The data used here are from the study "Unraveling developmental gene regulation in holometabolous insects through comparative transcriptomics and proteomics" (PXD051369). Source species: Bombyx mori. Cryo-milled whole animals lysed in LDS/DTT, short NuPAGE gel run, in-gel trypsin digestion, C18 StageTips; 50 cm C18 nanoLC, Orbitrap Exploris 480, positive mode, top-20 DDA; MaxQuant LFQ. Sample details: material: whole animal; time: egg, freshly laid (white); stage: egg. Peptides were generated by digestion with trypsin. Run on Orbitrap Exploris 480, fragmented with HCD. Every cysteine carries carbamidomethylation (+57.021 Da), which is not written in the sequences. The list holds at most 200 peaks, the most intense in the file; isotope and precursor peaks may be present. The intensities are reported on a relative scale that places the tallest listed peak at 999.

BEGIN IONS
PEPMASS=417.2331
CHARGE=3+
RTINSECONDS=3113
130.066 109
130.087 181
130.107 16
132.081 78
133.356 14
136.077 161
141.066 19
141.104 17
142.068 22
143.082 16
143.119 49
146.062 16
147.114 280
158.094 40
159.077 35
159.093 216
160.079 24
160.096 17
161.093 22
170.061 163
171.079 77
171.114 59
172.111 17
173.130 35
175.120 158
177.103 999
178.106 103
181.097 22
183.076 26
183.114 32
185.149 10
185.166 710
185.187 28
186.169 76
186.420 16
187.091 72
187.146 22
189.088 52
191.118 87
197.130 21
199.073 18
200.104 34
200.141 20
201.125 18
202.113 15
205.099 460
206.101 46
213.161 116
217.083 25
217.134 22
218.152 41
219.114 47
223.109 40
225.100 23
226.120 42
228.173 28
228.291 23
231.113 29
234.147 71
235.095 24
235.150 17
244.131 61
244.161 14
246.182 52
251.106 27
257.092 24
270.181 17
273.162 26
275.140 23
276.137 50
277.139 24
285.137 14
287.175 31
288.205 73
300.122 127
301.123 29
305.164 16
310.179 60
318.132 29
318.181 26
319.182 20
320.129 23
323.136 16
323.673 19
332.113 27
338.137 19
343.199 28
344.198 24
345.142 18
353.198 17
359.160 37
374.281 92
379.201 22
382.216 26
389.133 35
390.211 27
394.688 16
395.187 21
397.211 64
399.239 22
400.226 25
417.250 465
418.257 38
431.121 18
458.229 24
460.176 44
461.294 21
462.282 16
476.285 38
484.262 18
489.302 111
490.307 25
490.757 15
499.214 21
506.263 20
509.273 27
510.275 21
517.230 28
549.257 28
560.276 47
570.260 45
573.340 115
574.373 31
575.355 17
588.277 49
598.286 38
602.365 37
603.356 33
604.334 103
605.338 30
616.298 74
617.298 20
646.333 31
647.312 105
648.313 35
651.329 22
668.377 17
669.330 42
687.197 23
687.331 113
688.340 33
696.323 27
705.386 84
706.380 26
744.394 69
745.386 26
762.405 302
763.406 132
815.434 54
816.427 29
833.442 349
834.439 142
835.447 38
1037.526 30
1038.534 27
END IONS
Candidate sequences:
1) VIGFAGTDDKVK (99%)
Chemical formula: C56H92N14O18
Calculated monoisotopic mass: 1248.6714 Da
Mass error: +4.8 ppm
Share of listed intensity explained: 34%
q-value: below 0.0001
Residues the ladder does not order: V1-I2
What each peak is: y1 +K 147.11 | y2 +V 246.18 | y3 +K 374.28 | y4 +D 489.30 | y5 +D 604.33 | y6 +T 705.39 | y6^2 353.20 | y7 +G 762.41 | y8 +A 833.44 | y9^2 +F 490.76 | y10 +G 1037.53 | b2 +VI 213.16 | b3 +G 270.18 | y1-17 130.09 | y2-18 228.17 | y7-18 744.39 | y8-18 815.43 | b4-18 399.24 | a2 185.17 | int. GFA 276.14 | int. IGF 318.18 | int. TDD 332.11 | int. DKV 343.20 | int. AGTD 345.14 | int. DDK 359.16 | int. GTDD 389.13 | int. DDKV 458.23 | a2 isotope 186.17 | y4 isotope 490.31 | y5 isotope 605.34 | y7 isotope 763.41 | y8 isotope 834.44 | y8 2nd isotope 835.45 | y10 isotope 1038.53